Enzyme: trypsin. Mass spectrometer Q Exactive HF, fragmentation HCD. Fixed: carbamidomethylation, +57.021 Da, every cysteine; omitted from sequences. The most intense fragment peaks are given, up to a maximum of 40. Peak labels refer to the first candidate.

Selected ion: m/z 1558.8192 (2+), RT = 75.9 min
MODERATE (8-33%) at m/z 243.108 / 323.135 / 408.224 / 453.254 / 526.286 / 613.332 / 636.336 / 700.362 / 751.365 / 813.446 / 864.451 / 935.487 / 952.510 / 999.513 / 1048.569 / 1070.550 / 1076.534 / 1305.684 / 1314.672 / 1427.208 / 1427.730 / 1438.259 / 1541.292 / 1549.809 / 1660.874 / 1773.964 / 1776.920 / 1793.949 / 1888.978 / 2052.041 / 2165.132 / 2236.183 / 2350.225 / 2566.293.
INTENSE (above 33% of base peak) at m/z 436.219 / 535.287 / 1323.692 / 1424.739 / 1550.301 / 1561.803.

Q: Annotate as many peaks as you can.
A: y13 = 1323.69, precursor-NH3++ = 1550.30, b5-NH3 = 535.29, y15 = 1561.80, y14 = 1424.74, b4-NH3 = 436.22, y7 = 813.45, b9-NH3 = 935.49, y5 = 613.33, y16 = 1660.87, y6 = 700.36, y19 = 2052.04, b8-NH3 = 864.45, b16-NH3 = 1776.92, y18 = 1888.98, b3-NH3 = 323.14, y10 = 1070.55, b9 = 952.51, y17 = 1773.96, precursor-H2O++ = 1549.81, internal PLVTD = 526.29, b7-NH3 = 751.37, b10-NH3 = 1048.57, b16 = 1793.95, y20 = 2165.13, b2 = 243.11, b6-NH3 = 636.34, y21 = 2236.18, y13-H2O = 1305.68, y9 = 999.51

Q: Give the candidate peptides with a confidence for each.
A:
* QNPLVTDLALYDIVHTPGVAADLSHIDTK [near certain, 99%]

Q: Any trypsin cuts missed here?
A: No missed cleavages.

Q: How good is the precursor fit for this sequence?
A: The error is +1.6 ppm, given a calculated m/z of 1558.8168.